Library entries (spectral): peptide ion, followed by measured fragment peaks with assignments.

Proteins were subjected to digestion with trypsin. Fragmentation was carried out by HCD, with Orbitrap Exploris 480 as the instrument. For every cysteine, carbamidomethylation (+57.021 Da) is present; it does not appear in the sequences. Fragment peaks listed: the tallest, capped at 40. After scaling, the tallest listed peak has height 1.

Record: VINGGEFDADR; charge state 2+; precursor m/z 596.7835
[
120.08/0.068 [imm. F]
129.10/0.052
136.08/1.000
136.09/0.035
147.11/0.035
175.12/0.251 [y(1)]
185.16/0.500 [a(2)]
201.09/0.043
201.12/0.708
213.16/0.143 [b(2)]
214.12/0.067
228.97/0.128
229.12/0.408
235.14/0.170
263.14/0.070
347.16/0.053
348.16/0.041
360.24/0.116
361.18/0.102 [y(3)]
377.18/0.044
392.18/0.222
401.23/0.065
476.21/0.056 [y(4)]
482.76/0.160
489.28/0.207
588.35/0.161
623.28/0.093 [y(5)]
685.36/0.149
702.39/0.791
713.36/0.036
733.41/0.072
752.32/0.046 [y(6)]
784.43/0.059
801.46/0.662
809.34/0.073 [y(7)]
866.37/0.205 [y(8)]
947.50/0.062
963.38/0.127 [y(9)-NH3]
964.53/0.453
980.41/0.559 [y(9)]
]
How sure: 99%